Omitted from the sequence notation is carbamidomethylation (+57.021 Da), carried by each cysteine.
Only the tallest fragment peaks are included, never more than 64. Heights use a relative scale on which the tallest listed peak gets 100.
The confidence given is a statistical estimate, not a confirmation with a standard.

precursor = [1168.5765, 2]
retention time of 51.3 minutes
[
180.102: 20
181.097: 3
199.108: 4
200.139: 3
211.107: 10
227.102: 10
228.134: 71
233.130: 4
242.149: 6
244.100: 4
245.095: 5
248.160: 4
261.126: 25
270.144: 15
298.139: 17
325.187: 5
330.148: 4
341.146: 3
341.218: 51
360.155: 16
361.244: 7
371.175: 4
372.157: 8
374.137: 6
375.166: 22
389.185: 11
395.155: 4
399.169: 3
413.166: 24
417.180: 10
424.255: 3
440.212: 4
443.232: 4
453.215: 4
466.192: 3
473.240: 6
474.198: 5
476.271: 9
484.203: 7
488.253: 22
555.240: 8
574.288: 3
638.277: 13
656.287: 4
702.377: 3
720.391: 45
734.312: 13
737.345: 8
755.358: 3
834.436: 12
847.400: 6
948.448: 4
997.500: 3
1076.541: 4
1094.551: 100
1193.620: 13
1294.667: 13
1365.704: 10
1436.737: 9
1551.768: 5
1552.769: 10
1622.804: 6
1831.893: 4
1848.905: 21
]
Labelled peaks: y9 1094.551 | b2 228.134 | b3 341.218 | y6 720.391 | internal IM(ox) 261.126 | internal PEAD 413.166 | internal PYN 375.166 | b4 488.253 | y17 1848.905 | internal PEA 298.139 | internal PFD 360.155 | y11 1294.667 | internal PYNPFD 734.312 | y10 1193.620 | y7 834.436 | internal QIM(ox) 389.185 | y12 1365.704 | b15-64 1552.769 | b2-17 211.107 | internal PE 227.102 | y13 1436.737 | y4 476.271 | internal PEADAA 555.240 | internal PEADA 484.203 | y3 361.244 | internal PFDL 473.240 | y15 1622.804 | internal QI 242.149 | internal M(ox)PE 374.137 | internal M(ox)P 245.095 | internal NPFD 474.198 | y14 1551.768 | y2 248.160 | y9-18 1076.541 | internal IM(ox)-28 233.130 | internal PE-28 199.108 | a2 200.139 | y8 997.500 | internal PFDLT 574.288 | b4-64 424.255 | y6-18 702.377
Sequences that fit: {"VQIM(ox)PEADAATVPYNPFDLTK": 0.99}
Explained intensity: 82%
Bonds covered: 16 of 20
Taxon: Aliivibrio salmonicida
Precursor neutral mass: 2335.138 Da

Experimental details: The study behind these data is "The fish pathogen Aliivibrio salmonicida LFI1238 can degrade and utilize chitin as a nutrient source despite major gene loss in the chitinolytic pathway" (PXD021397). Sampled organism(s): Aliivibrio salmonicida LFI1238. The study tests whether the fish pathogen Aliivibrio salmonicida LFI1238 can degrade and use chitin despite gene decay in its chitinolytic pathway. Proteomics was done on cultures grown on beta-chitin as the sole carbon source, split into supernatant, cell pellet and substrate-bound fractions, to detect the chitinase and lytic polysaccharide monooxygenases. The digest was prepared with trypsin. Precursors were fragmented using HCD; instrument: Q Exactive.